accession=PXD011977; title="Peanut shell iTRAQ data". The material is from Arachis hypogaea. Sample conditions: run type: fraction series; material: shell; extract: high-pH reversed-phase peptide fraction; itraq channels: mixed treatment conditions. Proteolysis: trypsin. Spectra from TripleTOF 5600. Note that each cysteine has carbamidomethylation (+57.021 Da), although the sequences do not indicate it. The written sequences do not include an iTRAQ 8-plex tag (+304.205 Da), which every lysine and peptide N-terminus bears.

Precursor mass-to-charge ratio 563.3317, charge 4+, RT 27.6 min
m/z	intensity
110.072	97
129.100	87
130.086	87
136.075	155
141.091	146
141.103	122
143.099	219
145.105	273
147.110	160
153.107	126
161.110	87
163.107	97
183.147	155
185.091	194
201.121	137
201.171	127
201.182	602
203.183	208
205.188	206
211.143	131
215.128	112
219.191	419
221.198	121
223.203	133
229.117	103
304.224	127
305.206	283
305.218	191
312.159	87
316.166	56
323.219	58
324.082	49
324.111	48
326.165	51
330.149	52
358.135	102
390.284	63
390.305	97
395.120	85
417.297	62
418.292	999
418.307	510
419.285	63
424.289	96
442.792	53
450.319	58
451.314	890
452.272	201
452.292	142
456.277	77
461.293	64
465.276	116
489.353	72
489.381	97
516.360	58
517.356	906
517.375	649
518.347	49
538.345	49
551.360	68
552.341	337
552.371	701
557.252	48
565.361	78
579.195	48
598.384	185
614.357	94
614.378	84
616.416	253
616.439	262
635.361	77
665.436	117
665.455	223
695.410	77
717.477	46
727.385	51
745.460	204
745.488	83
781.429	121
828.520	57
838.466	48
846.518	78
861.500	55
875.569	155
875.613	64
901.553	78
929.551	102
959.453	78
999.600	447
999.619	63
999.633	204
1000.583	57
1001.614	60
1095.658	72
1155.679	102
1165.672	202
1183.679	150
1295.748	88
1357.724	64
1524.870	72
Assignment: LVVETTANQDPLITK
Assignment confidence: 99%
Also possible: nothing close
Theoretical neutral mass: 2249.3092 Da; Error: -5.1 ppm; Explained intensity: 29%; Backbone bonds with an ion: 8 of 14; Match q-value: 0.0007; From protein: Superoxide dismutase (Ahy_A10g048729, A0A445B5S3); Measured neutral mass: 2249.298 Da
Explained peaks:
m/z 358.135: NQD internal
m/z 390.305: a(1)
m/z 418.292: b(1)
m/z 451.314: y(1)
m/z 517.356: b(2)
m/z 552.371: y(2)
m/z 616.439: b(3)
m/z 665.455: y(3)
m/z 717.477: a(4)
m/z 745.488: b(4)
m/z 828.520: b(5)-H2O
m/z 846.518: b(5)
m/z 929.551: b(6)-H2O
m/z 1000.583: b(7)-H2O
m/z 1357.724: b(10)-H2O